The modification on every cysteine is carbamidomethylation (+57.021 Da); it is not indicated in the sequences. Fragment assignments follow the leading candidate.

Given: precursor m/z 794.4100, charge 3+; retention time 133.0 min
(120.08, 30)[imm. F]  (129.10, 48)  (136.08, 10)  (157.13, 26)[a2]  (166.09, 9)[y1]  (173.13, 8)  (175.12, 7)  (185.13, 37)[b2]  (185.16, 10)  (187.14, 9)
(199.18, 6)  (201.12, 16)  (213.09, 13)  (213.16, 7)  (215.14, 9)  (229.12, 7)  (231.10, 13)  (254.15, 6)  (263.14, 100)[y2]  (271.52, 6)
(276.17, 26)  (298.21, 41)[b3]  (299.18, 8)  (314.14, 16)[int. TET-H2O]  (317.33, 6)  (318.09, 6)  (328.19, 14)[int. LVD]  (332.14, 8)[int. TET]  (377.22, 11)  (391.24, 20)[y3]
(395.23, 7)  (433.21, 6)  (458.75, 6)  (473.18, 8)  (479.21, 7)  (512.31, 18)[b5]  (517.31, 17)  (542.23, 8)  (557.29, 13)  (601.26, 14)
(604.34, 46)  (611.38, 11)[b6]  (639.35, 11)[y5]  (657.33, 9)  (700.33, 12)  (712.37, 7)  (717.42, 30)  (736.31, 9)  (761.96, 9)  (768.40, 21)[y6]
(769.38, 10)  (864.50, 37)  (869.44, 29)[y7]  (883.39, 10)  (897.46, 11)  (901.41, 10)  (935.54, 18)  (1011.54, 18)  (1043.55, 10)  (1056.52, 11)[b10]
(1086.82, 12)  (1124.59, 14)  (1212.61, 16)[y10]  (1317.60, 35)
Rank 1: AILVDVENDSIETLTETFKPF
P(correct): 99%
Modifications: none | Chemical formula: C108H169N23O37 | Mass error: +1.3 ppm | Matched intensity: 40% | Bonds covered: 12 of 20 | Precursor neutral mass: 2380.208 Da | Cleavage: one end was not made by the enzyme

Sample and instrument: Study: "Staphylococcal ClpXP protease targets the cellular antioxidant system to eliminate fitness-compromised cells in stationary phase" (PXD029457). The sample was prepared from Staphylococcus aureus. The proteins had been digested by trypsin. Acquisition was done on Orbitrap Fusion Lumos.